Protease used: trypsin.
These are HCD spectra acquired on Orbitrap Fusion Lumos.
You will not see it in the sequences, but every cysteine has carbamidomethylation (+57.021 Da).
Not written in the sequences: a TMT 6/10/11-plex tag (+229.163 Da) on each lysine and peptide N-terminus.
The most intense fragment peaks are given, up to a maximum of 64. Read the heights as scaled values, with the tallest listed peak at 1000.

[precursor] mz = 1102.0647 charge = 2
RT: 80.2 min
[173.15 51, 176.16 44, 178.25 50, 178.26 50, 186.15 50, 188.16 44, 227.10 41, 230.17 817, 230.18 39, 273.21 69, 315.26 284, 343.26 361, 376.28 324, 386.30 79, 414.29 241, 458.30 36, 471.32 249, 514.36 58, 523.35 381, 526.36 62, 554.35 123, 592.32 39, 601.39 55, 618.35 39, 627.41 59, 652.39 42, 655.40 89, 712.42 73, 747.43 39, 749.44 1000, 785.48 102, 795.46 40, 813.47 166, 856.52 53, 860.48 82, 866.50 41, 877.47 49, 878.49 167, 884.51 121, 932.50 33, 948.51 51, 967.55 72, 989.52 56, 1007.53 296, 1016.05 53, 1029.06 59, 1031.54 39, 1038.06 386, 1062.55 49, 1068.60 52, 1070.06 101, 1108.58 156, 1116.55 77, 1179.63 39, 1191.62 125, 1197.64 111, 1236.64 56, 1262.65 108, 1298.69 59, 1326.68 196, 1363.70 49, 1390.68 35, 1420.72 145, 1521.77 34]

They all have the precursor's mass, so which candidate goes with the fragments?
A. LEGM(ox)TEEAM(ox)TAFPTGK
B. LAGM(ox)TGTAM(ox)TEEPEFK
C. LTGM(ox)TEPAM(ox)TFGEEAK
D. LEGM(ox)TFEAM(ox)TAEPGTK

B, peptide LAGM(ox)TGTAM(ox)TEEPEFK. Match counts for b and y ions: 2 for A, 13 for B, 2 for C and 2 for D.

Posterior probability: 0.99
Fragment ions: y1+ = 376.28, y2+ = 523.35, y3+ = 652.39, y4+ = 749.44, y5+ = 878.49, y6+ = 1007.53, y7+ = 1108.58, b1+ = 343.26, b2+ = 414.29, b3+ = 471.32, b4+ = 618.35, b7+ = 877.47, b8+ = 948.51, y5-H2O+ = 860.48, y6-H2O+ = 989.52, y8-CH4SO+ = 1191.62, y9-CH4SO+ = 1262.65, y10-CH4SO+ = 1363.70, y11-CH4SO+ = 1420.72, y12-CH4SO+ = 1521.77, b4-CH4SO+ = 554.35, b5-CH4SO+ = 655.40, b6-CH4SO+ = 712.42, b7-CH4SO+ = 813.47, b8-CH4SO+ = 884.51, b9-CH4SO+ = 1031.54, b12-CH4SO+ = 1390.68, a1+ = 315.26, a2+ = 386.30, prec-CH4SO++ = 1070.06, int EP = 227.10, tag ion = 230.17